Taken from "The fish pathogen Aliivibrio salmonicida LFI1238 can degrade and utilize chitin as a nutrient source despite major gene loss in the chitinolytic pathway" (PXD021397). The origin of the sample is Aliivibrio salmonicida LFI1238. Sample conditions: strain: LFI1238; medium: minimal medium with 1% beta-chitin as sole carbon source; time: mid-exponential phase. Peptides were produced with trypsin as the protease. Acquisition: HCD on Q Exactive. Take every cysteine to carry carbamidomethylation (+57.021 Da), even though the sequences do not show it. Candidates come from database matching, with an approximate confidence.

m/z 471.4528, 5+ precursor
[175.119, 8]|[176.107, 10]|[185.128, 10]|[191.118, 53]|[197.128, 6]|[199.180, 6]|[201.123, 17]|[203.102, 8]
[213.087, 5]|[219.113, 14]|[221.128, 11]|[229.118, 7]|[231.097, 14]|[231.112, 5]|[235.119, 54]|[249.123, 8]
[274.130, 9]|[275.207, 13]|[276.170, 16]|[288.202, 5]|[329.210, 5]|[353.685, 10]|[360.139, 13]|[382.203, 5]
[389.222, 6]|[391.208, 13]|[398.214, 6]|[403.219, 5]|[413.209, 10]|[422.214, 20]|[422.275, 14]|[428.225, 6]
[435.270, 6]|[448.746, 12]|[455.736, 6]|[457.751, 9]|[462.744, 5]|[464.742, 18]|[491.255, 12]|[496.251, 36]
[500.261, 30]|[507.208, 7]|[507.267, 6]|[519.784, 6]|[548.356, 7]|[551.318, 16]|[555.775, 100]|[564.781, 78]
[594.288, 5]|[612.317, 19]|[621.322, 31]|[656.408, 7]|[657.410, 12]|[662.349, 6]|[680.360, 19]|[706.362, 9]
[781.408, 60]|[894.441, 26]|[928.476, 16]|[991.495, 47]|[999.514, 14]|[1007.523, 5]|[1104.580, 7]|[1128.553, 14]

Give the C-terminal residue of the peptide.
Lysine, written K.

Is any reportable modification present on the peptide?
Negative.

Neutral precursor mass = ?
The calculation (m/z − 1.00728) × 5 returns 2352.228 Da.

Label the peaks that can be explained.
y2 +KK 275.207, y3 +F 422.275, y4 +E 551.318, y5 +E 680.360, y6 +T 781.408, y6 2+ 391.208, y7 +F 928.476, y7 2+ 464.742, y8 +A 999.514, y8 2+ 500.261, b2 +HP 235.119, b8 2+ 422.214, b10 2+ +VA 507.267, b11 +D 1128.553, b11 2+ 564.781, b12 2+ +I 621.322, y5-H2O 662.349, y6-H2O 2+ 382.203, y7-H2O 2+ 455.736, y8-H2O 2+ 491.255, b3-H2O 274.130, b8-H2O 2+ 413.209, b9-H2O 2+ 462.744, b11-H2O 2+ 555.775, b12-H2O 2+ 612.317, IA internal 185.128, AF-CO internal 191.118, DI-CO internal 201.123, TE-CO internal 203.102, TE-H2O internal 213.087, AF internal 219.113, FT-CO internal 221.128, DI internal 229.118, TE internal 231.097, FT-H2O internal 231.112, FT internal 249.123, FK internal 276.170, TEE internal 360.139, PGSR internal 398.214, FTEE internal 507.208, PPNVAD internal 594.288

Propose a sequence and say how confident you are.
HPGSRPPNVADIIAFTEEFKK
Confidence: 0.99

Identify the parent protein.
Exported protein (VSAL_II0968, B6ESN1), residues 50 to 70.

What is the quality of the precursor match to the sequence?
That is an error of +2.1 ppm, since the calculated m/z is 471.4518.

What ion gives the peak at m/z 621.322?
That's b12 2+ at m/z 621.322, in other words the first 12 residues (HPGSRPPNVADI), charge 2+.